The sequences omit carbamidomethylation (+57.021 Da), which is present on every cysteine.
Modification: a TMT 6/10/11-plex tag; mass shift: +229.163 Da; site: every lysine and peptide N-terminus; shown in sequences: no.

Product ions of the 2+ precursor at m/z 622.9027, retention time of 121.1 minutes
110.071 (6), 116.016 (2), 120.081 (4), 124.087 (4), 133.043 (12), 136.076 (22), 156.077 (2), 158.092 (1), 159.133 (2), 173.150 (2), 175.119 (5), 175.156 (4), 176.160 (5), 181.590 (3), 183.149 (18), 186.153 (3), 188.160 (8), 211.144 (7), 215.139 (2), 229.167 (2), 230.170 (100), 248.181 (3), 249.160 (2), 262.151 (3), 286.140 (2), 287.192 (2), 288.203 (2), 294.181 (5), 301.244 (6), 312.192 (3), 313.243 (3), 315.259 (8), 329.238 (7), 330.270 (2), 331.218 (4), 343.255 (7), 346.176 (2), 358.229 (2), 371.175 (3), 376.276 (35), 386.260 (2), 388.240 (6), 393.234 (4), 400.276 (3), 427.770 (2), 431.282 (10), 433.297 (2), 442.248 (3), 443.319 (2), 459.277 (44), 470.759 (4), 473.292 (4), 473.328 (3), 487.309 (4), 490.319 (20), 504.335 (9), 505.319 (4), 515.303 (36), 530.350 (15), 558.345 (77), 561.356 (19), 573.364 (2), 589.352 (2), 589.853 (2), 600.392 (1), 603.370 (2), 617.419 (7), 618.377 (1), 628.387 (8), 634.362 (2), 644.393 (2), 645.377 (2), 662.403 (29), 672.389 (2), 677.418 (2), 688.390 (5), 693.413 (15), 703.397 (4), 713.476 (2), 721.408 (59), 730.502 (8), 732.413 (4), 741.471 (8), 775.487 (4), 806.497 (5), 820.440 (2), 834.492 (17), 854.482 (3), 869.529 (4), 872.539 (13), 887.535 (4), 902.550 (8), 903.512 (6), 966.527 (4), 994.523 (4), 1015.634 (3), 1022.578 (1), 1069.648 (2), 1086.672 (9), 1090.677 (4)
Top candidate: IGDILQK [fair]; alternatively LGDLLQK [speculative]; alternatively LGDILQK [speculative]
Assignments (best match): whole tag at 230.170, a1 at 315.259, b1 at 343.255, y1 at 376.276, b2 at 400.276, a3 at 487.309, y2 at 504.335, b3 at 515.303, y3-NH3 at 600.392, y3 at 617.419, b4 at 628.387, y4-NH3 at 713.476, y4 at 730.502, b5 at 741.471, b6 at 869.529, y6 at 902.550
Probably mixed in: VMLDKWEEK, 3+, precursor 622.37. Ions: y2 at 505.319, b3 at 573.364, y3 at 634.362, b4 at 688.390, y4 at 820.440

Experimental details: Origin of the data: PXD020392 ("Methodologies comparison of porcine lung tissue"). Origin (species): Sus scrofa domesticus. Recorded for this sample: material: lung tissue; tmt mix: control and hydrogen sulfide inhalation lung samples; fraction: fraction 4. Digestion: trypsin. Measured on Orbitrap Fusion Lumos (HCD).